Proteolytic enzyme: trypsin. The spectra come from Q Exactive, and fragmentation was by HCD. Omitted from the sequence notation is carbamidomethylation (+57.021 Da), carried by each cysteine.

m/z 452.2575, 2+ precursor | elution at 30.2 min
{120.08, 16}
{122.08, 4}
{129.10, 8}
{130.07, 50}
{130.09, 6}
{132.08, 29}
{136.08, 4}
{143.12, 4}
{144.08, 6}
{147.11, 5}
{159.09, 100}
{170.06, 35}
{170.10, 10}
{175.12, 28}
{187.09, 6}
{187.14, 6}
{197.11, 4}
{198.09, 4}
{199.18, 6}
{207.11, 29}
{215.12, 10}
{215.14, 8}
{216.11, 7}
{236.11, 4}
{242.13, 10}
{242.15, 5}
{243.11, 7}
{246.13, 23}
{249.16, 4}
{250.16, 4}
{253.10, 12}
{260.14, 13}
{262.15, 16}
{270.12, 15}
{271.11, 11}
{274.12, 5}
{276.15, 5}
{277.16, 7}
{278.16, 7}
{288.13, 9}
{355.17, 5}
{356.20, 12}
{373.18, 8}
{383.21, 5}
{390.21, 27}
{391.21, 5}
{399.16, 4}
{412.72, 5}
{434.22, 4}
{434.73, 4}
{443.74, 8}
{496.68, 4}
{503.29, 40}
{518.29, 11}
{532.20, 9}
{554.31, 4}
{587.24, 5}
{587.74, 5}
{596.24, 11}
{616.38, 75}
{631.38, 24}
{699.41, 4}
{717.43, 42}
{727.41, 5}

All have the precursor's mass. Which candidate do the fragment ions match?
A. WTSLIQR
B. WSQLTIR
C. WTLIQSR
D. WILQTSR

The answer is C, WTLIQSR. b and y ions with a match: 4 for A, 3 for B, 7 for C and 3 for D.

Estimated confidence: high
Identified fragments: [(159.09, "immonium W"), (175.12, "y1"), (187.14, "internal TL-CO"), (215.14, "internal TL"), (242.15, "internal IQ"), (260.14, "a2"), (262.15, "y2"), (270.12, "b2-H2O"), (288.13, "b2"), (373.18, "y3-NH3"), (383.21, "b3-H2O"), (390.21, "y3"), (443.74, "precursor-NH3++"), (503.29, "y4"), (616.38, "y5"), (699.41, "y6-H2O"), (717.43, "y6")]